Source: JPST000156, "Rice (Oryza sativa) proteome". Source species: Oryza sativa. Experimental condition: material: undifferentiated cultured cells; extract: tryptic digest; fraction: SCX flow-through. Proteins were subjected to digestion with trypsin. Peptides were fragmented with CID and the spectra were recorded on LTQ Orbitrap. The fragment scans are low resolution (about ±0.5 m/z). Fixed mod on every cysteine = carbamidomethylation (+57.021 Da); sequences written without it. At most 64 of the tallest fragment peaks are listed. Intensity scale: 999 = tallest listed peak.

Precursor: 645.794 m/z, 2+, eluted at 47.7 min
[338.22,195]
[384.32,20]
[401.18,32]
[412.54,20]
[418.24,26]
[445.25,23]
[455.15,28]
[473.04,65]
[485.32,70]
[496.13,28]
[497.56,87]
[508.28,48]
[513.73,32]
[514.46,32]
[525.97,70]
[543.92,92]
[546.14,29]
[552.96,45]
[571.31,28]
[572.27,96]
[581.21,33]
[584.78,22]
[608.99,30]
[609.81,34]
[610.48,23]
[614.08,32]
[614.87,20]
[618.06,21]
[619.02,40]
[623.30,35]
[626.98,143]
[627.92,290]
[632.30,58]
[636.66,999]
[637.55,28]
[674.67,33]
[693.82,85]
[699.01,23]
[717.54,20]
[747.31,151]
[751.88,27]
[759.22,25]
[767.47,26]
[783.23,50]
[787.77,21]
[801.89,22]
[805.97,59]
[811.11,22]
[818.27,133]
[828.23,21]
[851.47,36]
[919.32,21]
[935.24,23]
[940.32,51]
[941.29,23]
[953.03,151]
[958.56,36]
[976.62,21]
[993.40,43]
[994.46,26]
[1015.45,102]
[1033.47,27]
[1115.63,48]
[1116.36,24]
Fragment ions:
  338.22 y2
  455.15 b6-H2O
  473.04 b6
  485.32 y3
  543.92 b7 or y10-H2O^2
  572.27 y11-H2O^2
  632.30 y4
  636.66 parent-H2O^2
  747.31 y5
  818.27 y6
  919.32 y7
  935.24 b10-H2O
  953.03 b10
  1015.45 y9-H2O
  1033.47 y9
  1116.36 b11
Candidate: (+42.01)-SGAGGTADFFYR [confident, 99%]
Mods: acetylation on the N-terminus | Formula: C58H79N15O19 | Calculated mass: 1289.5677 Da | Explained intensity: 53% | Measured neutral mass: 1289.573 Da